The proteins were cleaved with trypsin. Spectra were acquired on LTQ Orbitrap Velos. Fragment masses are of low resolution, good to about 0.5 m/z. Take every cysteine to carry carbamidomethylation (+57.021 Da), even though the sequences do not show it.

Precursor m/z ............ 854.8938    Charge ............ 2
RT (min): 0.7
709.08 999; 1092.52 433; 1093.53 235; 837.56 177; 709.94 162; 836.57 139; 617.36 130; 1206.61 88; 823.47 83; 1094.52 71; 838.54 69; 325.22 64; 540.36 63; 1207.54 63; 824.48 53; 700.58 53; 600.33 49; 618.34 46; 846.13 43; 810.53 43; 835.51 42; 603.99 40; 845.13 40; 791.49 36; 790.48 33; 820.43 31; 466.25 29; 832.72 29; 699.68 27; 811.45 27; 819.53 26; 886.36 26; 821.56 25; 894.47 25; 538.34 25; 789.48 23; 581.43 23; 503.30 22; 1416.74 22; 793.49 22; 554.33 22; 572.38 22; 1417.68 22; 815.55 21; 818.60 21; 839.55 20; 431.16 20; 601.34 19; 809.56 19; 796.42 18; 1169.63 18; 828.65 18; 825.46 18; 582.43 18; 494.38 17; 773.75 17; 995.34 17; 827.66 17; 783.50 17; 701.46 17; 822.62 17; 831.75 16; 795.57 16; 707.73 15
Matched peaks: 709.08 y12^2 | 1092.52 y9 | 1093.53 y9 M+1 | 617.36 b5 | 1206.61 y10 | 823.47 y6 | 1207.54 y10 M+1 | 824.48 y6 M+1 | 600.33 b5-17 | 618.34 b5 M+1 | 846.13 prec-18^2 | 603.99 y10^2 | 466.25 y3 | 886.36 b8 | 894.47 y7 | 581.43 y4 | 503.30 b4 | 1416.74 y12 | 1417.68 y12 M+1 | 815.55 b7 | 601.34 b5-17 M+1
Ranked matches:
1. YEPLNPTANQDYQR: 99%
Modified residues: none | Precursor error: -7.1 ppm | Backbone bonds with an ion: 7 of 13 | Measured neutral mass: 1707.773 Da | Order not shown by the fragments: Y1-E2, P3-L4, P6-T7, N9-Q10, Y12-R14